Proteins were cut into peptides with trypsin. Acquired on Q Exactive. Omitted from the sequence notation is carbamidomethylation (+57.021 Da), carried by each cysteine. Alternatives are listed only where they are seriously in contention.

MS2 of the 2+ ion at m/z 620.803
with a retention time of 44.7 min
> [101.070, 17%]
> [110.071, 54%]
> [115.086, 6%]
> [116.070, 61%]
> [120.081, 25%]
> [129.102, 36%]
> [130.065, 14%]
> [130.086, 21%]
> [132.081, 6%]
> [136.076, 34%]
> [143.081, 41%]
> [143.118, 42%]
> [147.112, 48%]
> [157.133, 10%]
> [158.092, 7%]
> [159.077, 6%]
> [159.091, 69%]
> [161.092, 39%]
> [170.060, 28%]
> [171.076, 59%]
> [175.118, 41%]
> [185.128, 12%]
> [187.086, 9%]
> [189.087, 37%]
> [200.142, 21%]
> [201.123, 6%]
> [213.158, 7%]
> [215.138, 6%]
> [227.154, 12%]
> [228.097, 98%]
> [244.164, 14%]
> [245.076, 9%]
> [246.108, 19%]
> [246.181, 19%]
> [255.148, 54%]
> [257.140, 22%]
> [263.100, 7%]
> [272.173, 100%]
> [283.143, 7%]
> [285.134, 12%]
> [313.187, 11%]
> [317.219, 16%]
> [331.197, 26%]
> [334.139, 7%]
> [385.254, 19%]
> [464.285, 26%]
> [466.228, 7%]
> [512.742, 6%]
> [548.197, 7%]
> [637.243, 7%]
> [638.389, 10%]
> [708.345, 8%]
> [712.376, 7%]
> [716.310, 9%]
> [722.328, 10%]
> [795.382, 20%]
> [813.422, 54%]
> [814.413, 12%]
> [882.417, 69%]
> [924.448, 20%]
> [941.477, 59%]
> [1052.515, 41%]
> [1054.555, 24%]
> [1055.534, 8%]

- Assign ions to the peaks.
  b3-H2O (228.097) | y8 (882.417) | b2-H2O (171.076) | y1 (147.112) | y10 (1052.515) | a2 (161.092) | b2 (189.087) | y1-H2O (129.102) | y4 (464.285) | imm F (120.081) | y1-NH3 (130.086) | y7 (795.382) | b3 (246.108) | y2 (246.181) | y3 (317.219) | internal DFA (334.139)

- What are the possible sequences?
    STGLSSEDFAVK, confident, 99%

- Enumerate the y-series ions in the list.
  y1, y2, y3, y4, y7, y8 and y10.